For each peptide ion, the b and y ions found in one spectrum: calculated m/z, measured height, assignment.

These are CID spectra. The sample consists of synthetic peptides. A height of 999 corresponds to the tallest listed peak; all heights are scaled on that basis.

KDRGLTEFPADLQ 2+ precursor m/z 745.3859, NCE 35
244.13|20 = b2
260.16|100 = y2
375.19|20 = y3
400.23|50 = b3
446.22|10 = y4
457.25|20 = b4
474.25|20 = b8(2+)
522.78|30 = b9(2+)
543.28|559 = y5
558.30|50 = b10(2+)
570.34|70 = b5
615.81|999 = b11(2+)
623.82|20 = y11(2+)
671.38|100 = b6
672.35|689 = b12(2+)
681.34|70 = y12(2+)
690.35|240 = y6
800.43|320 = b7
819.39|30 = y7
920.44|60 = y8
947.49|869 = b8
1044.55|70 = b9
1090.54|30 = y10
1115.58|120 = b10
1230.61|410 = b11
1246.64|90 = y11
1343.70|150 = b12
1361.67|40 = y12

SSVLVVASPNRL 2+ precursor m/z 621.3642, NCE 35
274.14|30 = b3
288.20|10 = y2
387.22|80 = b4
402.25|20 = y3
428.26|70 = y8(2+)
484.80|10 = y9(2+)
486.29|230 = b5
499.30|519 = y4
534.33|50 = y10(2+)
555.82|969 = b11(2+)
585.36|390 = b6
586.33|999 = y5
656.40|539 = b7
657.37|659 = y6
743.43|360 = b8
756.44|420 = y7
840.48|10 = b9
855.50|140 = y8
954.53|20 = b10
968.59|50 = y9
1067.66|30 = y10

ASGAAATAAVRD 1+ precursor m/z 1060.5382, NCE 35
429.21|33 = b6
460.25|22 = y4
530.26|44 = b7
531.29|44 = y5
601.29|55 = b8
672.33|33 = b9
703.37|33 = y7
771.40|55 = b10
774.41|33 = y8
927.50|999 = b11

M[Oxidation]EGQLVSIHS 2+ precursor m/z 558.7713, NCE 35
243.11|160 = y2
277.09|150 = b2
328.19|160 = y6(2+)
334.11|70 = b3
356.19|80 = y3
392.22|20 = y7(2+)
420.73|40 = y8(2+)
443.22|969 = y4
462.17|240 = b4
485.25|410 = y9(2+)
506.25|839 = b9(2+)
542.29|999 = y5
575.25|210 = b5
655.38|360 = y6
674.32|509 = b6
761.35|40 = b7
783.44|110 = y7
840.46|480 = y8
874.43|70 = b8
969.50|380 = y9
1011.49|20 = b9

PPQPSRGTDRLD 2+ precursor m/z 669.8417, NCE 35
323.17|68 = b3
403.23|500 = y3
468.73|91 = b9(2+)
507.26|23 = b5
508.76|45 = y9(2+)
518.26|45 = y4
546.78|613 = b10(2+)
572.79|182 = y10(2+)
603.32|999 = b11(2+)
619.30|23 = y5
621.32|409 = y11(2+)
663.36|23 = b6
676.33|45 = y6
919.46|45 = y8
936.45|659 = b9

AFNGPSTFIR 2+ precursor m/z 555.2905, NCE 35
175.12|80 = y1
219.11|210 = b2
288.20|100 = y2
333.16|140 = b3
360.71|110 = y6(2+)
389.22|30 = y7(2+)
390.18|300 = b4
435.27|190 = y3
446.24|969 = y8(2+)
487.23|20 = b5
519.77|130 = y9(2+)
536.32|140 = y4
574.26|10 = b6
623.35|100 = y5
675.31|30 = b7
720.40|999 = y6
777.43|899 = y7
822.38|20 = b8
891.47|869 = y8
935.46|80 = b9

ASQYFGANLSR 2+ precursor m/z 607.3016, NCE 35
175.12|20 = y1
262.15|220 = y2
287.14|110 = b3
375.24|130 = y3
382.71|80 = y7(2+)
450.20|280 = b4
489.28|280 = y4
528.27|509 = y9(2+)
560.32|160 = y5
571.78|130 = y10(2+)
597.27|749 = b5
617.34|999 = y6
654.29|80 = b6
725.33|699 = b7
764.40|829 = y7
839.37|80 = b8
927.47|529 = y8
952.45|210 = b9
1039.48|60 = b10
1055.53|20 = y9

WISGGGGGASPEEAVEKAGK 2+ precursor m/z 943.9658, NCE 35
275.17|20 = y3
300.17|20 = b2
387.20|10 = b3
403.27|60 = y4
444.22|20 = b4
501.25|20 = b5
532.31|90 = y5
558.27|20 = b6
572.80|10 = y11(2+)
615.29|30 = b7
631.38|70 = y6
665.34|30 = y14(2+)
672.31|20 = b8
693.85|40 = y15(2+)
702.41|130 = y7
722.36|50 = y16(2+)
743.35|70 = b9
750.87|170 = y17(2+)
794.38|999 = y18(2+)
830.38|70 = b10
831.46|150 = y8
842.40|60 = b18(2+)
850.93|90 = y19(2+)
870.91|40 = b19(2+)
927.43|190 = b11
960.50|10 = y9
1056.47|50 = b12
1057.55|460 = y10
1144.58|290 = y11
1185.52|60 = b13
1215.62|70 = y12
1256.55|40 = b14
1272.64|90 = y13
1329.66|90 = y14
1355.62|50 = b15
1386.69|80 = y15
1443.71|40 = y16
1484.67|50 = b16
1500.73|50 = y17
1587.76|130 = y18
1612.76|30 = b17
1683.80|30 = b18

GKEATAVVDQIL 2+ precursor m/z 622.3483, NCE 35
186.12|30 = b2
245.19|90 = y2
315.17|20 = b3
329.18|10 = b7(2+)
373.24|50 = y3
386.20|80 = b4
436.23|30 = b9(2+)
487.25|130 = b5
488.27|260 = y4
500.26|100 = b10(2+)
556.80|999 = b11(2+)
558.29|290 = b6
587.34|509 = y5
593.84|160 = y11(2+)
657.36|779 = b7
686.41|190 = y6
756.43|699 = b8
757.45|330 = y7
858.49|100 = y8
871.45|130 = b9
929.53|30 = y9
999.51|310 = b10
1058.57|40 = y10
1112.59|80 = b11

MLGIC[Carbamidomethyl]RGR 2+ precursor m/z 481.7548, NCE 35
175.12|454 = y1
232.14|227 = y2
245.13|590 = b2
274.64|91 = y4(2+)
302.15|681 = b3
331.18|182 = y5(2+)
359.69|999 = y6(2+)
366.19|136 = b6(2+)
388.24|227 = y3
394.70|182 = b7(2+)
415.24|227 = b4
416.23|908 = y7(2+)
548.27|363 = y4
575.27|136 = b5
661.36|91 = y5
718.38|500 = y6
731.37|227 = b6
788.39|409 = b7
831.46|91 = y7

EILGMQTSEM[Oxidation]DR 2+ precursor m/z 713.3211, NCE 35
243.13|90 = b2
290.15|40 = y2
356.22|40 = b3
413.24|40 = b4
437.18|90 = y3
441.68|30 = y7(2+)
507.20|50 = y8(2+)
535.72|90 = y9(2+)
544.28|80 = b5
566.22|120 = y4
592.26|999 = y10(2+)
648.80|70 = y11(2+)
653.26|330 = y5
672.34|120 = b6
754.30|500 = y6
773.39|60 = b7
860.42|30 = b8
882.36|539 = y7
989.46|20 = b9
1013.40|110 = y8
1070.42|480 = y9
1136.50|20 = b10
1183.51|100 = y10
1251.52|40 = b11